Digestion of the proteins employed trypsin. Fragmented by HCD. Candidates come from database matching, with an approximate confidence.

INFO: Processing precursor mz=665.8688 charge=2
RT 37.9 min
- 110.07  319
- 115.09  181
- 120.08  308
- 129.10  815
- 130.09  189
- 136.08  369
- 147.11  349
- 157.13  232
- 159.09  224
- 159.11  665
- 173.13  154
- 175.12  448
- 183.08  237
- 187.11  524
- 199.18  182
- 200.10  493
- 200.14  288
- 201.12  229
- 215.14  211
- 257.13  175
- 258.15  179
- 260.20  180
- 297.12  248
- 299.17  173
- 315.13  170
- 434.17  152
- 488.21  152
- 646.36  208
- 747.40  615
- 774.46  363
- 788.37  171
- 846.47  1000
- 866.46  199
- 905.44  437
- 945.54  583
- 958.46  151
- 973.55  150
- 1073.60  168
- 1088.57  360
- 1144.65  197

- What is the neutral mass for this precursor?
  The calculation (m/z − 1.00728) × 2 returns 1329.723 Da.

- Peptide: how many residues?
  Length: 12 residues.

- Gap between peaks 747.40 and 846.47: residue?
  The spacing of 99.07 matches valine (V), whose residue mass is 99.07.

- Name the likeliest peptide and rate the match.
  SVAQVVTTLQER, probability 99%

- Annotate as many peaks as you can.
  m/z 846.47: y7+
m/z 159.11: a2+
m/z 747.40: y6+
m/z 945.54: y8+
m/z 187.11: b2+
m/z 175.12: y1+
m/z 646.36: y5+
m/z 1144.65: y10+
m/z 258.15: b3+
m/z 299.17: int. VAQ
m/z 1073.60: y9+

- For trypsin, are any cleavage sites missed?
  None were missed.

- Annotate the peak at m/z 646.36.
  The ion y5+ gives the peak at m/z 646.36; it corresponds to the last 5 residues (TLQER), charge 1+.

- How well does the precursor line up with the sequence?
  m/z calculated: 665.8699. Resulting error: -1.6 ppm.

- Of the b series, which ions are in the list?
  b2 and b3.